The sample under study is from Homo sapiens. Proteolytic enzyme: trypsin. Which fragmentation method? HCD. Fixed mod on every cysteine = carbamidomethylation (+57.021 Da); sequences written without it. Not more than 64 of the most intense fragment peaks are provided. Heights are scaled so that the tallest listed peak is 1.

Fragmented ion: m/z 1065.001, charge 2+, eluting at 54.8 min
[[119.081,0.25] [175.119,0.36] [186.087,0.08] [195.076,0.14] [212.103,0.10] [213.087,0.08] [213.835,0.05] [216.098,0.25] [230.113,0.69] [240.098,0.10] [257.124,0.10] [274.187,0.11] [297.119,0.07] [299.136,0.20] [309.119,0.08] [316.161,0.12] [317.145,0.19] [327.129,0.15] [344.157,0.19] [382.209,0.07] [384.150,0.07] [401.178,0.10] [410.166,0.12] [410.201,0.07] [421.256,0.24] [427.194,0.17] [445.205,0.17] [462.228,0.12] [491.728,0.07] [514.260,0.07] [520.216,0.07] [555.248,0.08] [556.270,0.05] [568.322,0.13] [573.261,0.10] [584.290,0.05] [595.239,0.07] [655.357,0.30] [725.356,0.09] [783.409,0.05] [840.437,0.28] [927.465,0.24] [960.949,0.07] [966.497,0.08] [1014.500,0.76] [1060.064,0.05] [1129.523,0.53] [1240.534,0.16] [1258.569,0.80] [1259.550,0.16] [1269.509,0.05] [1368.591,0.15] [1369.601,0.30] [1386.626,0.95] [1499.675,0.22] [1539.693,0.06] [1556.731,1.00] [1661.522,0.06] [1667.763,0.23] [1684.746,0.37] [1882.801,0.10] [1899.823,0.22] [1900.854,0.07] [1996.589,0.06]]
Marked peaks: y1 +R (175.119), y2 +V (274.187), y3 +F (421.256), y4 +F (568.322), y5 +S (655.357), y6 +Q (783.409), y7 +G (840.437), y8 +S (927.465), y9 +S (1014.500), y10 +N[Deamidated] (1129.523), y11 +E (1258.569), y12 +Q (1386.626), y14 +GL (1556.731), b2 +TQ (230.113), b3 +S (317.145), b4 +Q (445.205), b5 +Q (573.261), y12-NH3 (1369.601), y14-NH3 (1539.693), y15-NH3 (1667.763), b2-H2O (212.103), b2-NH3 (213.087), b3-H2O (299.136), b4-H2O (427.194), b5-H2O (555.248), b7-H2O (725.356), int QG (186.087), int QS (216.098), int QQ (257.124), int QSQ (344.157), int SQQG (401.178)
Plausible peptides:
1. TQSQQGLQEN[Deamidated]SSGQSFFVR, probability 99%
Share of listed intensity explained: 71%
Backbone bonds with an ion: 16 of 18
Protein match: B-cell receptor CD22 (CD22, P20273)
Protein positions: 715-733
Species: Homo sapiens
Order taken from the database: T1-Q2, G6-L7